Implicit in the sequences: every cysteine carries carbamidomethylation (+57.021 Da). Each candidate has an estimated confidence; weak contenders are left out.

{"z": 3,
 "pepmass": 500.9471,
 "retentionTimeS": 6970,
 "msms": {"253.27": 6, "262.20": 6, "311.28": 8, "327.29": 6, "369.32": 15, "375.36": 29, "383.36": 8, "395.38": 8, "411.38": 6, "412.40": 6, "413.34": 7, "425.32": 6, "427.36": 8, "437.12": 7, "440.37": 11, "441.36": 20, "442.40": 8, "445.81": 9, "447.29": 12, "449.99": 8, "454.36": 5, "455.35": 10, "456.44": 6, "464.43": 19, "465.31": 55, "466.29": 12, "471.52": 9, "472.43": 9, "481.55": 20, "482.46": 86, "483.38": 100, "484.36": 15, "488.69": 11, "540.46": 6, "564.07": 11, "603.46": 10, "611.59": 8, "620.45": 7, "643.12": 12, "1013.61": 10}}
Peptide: VVDLLATDADIISR
Probability correct: 99%
Next best: n/a
Modifications: none
Formula: C65H113N17O23
Explained intensity: 25%
Bonds covered: 8 of 13
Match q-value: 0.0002
Neutral mass: 1499.819 Da
What each peak is:
262.20	y2
375.36	y3
395.38	y7^2+
427.36	b4
445.81	y8^2+
449.99	b9^2+
472.43	y9-H2O^2+
481.55	y9^2+
540.46	b5
564.07	b11^2+
603.46	y5
620.45	b12^2+
643.12	y12-H2O^2+
1013.61	b10

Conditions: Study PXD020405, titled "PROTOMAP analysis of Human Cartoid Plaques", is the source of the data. Sample species: Homo sapiens. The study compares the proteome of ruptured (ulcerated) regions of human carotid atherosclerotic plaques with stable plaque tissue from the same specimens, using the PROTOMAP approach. Digest: trypsin. MS2 fragmentation method: CID. MS2 resolution: low (0.5 m/z tolerance).